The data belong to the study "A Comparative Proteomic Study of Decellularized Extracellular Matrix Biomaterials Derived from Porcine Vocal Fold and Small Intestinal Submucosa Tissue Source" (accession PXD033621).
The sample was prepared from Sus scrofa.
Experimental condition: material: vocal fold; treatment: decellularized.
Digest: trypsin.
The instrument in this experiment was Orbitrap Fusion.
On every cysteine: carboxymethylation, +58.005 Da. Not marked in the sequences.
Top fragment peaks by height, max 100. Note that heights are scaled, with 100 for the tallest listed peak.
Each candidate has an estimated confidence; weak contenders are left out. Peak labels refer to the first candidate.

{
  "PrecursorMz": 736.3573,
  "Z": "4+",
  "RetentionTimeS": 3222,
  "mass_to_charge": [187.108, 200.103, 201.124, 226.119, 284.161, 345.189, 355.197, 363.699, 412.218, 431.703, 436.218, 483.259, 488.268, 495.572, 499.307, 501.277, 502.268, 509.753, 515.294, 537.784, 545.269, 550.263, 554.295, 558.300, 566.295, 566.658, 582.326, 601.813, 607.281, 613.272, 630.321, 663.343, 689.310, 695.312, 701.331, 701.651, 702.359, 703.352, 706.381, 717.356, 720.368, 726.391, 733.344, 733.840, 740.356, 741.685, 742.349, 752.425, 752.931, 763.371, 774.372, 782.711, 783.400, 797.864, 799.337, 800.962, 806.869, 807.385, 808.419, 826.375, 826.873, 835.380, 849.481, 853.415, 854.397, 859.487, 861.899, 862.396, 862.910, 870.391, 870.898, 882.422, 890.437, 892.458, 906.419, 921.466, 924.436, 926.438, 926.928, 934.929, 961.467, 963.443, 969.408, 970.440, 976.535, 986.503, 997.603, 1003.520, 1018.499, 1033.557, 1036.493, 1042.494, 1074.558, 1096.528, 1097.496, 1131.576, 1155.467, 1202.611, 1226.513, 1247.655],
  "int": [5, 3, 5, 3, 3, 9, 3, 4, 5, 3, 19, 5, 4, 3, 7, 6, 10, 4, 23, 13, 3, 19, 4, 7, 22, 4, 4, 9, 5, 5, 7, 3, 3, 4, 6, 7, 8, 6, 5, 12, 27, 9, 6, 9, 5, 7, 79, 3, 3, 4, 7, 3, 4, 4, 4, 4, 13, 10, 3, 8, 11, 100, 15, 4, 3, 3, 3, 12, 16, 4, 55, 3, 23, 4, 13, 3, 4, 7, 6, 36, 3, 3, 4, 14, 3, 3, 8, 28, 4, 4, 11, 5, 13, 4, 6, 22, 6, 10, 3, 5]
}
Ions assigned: 345.189 y3 +P(ox)GR, 515.294 y5 +GL, 630.321 y6 +D, 717.356 y7 +S, 774.372 y8 +G, 436.218 y9^2 +P, 1042.494 y11 +GN, 742.349 y15^2, 806.869 y16^2 +E, 835.380 y17^2 +G, 870.898 y18^2 +A, 906.419 y19^2 +A, 934.929 y20^2 +G, 970.440 y21^2 +A, 741.685 y24^3 +P(ox)GL, 550.263 b6, 607.281 b7 +G, 720.368 b8 +L, 890.437 b10 +P(ox)G, 1003.520 b11 +L, 1074.558 b12 +A, 1131.576 b13 +G, 1202.611 b14 +A, 1036.493 b23^2, 853.415 y9-18, 854.397 y9-17, 733.344 y15-18^2, 733.840 y15-17^2, 797.864 y16-18^2, 826.375 y17-18^2, 826.873 y17-17^2, 861.899 y18-18^2, 702.359 b8-18, 986.503 b11-17, 200.103 internal-AGA, 226.119 internal-PQ, 284.161 internal-GLP(ox), 355.197 internal-P(ox)GLA, 412.218 internal-QGLP(ox), 483.259 internal-P(ox)GLAGA, 566.295 internal-P(ox)GPQGL, 613.272 internal-P(ox)GRDGN
Candidate sequences:
#1 GPP(ox)GPQGLP(ox)GLAGAAGEP(ox)GRDGNPGSDGLP(ox)GR	0.65
Neutral mass: 2941.400 Da